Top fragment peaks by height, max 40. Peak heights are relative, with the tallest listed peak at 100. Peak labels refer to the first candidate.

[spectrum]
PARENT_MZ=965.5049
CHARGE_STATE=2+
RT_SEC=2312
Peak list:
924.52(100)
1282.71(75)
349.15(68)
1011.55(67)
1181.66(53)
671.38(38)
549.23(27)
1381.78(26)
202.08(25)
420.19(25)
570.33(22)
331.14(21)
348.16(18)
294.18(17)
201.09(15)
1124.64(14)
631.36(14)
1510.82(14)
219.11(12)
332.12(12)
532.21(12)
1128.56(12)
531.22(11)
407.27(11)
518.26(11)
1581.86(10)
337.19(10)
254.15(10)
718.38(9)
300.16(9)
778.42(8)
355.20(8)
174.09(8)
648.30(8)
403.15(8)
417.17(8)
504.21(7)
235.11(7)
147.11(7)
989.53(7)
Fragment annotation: 147.11: y1; 174.09: a2; 201.09: int(AE); 202.08: b2; 219.11: int(FA); 235.11: int(SF); 254.15: int(PGV); 294.18: y2; 300.16: int(AEV); 331.14: b3-H2O; 332.12: b3-NH3; 348.16: int(FAE); 349.15: b3; 355.20: int(GLSP); 407.27: y3; 420.19: b4; 518.26: int(PGVTY); 531.22: b5-H2O; 532.21: b5-NH3; 549.23: b5; 570.33: y4; 648.30: b6; 671.38: y5; 924.52: y8; 1011.55: y9; 1124.64: y10; 1181.66: y11; 1282.71: y12; 1381.78: y13; 1510.82: y14; 1581.86: y15
Sequences that fit: {"NSFAEVTGLSPGVTYLFK": "99%"}
Chemical formula: C90H136N20O27
Calculated mass: 1928.9884 Da
Error: +3.6 ppm
Cleavages seen: 14 of 17
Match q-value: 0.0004
Order taken from the database: N1-S2, P11-V13

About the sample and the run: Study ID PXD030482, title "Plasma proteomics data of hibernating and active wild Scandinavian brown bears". The origin of the sample is Ursus arctos arctos. Plasma proteomics of wild subadult Scandinavian brown bears sampled during hibernation (winter) and in the active state (summer). Paired winter and summer samples from the same bears allow identification of proteins linked to hibernation physiology. The sample: material: blood plasma (EDTA); extract: 50K MWCO filter permeate. Protease for the digest: trypsin. Which instrument and fragmentation? Q Exactive HF and HCD.